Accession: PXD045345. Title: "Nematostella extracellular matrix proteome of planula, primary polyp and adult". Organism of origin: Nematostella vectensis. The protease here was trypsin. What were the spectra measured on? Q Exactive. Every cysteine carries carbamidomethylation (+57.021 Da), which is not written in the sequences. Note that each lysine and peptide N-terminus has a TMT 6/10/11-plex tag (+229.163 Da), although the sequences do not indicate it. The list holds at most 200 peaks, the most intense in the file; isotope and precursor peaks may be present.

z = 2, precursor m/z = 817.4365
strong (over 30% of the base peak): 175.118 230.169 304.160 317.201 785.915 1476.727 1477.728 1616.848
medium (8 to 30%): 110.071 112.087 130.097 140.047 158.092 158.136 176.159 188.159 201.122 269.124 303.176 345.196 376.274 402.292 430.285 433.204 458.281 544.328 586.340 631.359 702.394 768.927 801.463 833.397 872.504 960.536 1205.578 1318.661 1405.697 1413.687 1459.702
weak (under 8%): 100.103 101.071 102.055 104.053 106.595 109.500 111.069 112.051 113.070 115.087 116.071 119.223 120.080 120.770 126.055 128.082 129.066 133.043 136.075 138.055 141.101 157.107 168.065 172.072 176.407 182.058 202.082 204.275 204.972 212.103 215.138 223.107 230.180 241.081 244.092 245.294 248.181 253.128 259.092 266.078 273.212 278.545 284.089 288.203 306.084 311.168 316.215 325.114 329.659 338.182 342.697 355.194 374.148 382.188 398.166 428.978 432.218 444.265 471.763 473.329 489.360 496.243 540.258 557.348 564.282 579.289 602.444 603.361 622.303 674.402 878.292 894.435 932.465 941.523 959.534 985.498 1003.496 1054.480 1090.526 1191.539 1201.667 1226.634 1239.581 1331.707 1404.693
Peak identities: 175.118 y1, 304.160 y2, 433.204 y3, 833.397 y7, 932.465 y8, 1003.496 y9, 1090.526 y10, 317.201 b1, 430.285 b2, 544.328 b3, 631.359 b4, 702.394 b5, 801.463 b6, 872.504 b7, 959.534 b8, 1201.667 b10, 157.107 y1-H2O, 158.092 y1-NH3, 985.498 y9-H2O, 941.523 b8-H2O, 402.292 a2, 603.361 a4, 674.402 a5, 102.055 E immonium, 112.087 R-NH3 immonium, 230.169 tag ion
Candidates:
1. SLNSAVASLEEER - 99%
Formula: C65[13C]4H117N18[15N]O26
Calculated mass: 1632.8522 Da
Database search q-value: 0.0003
Organism: Nematostella vectensis
Residues whose order the peaks leave open: L9-E10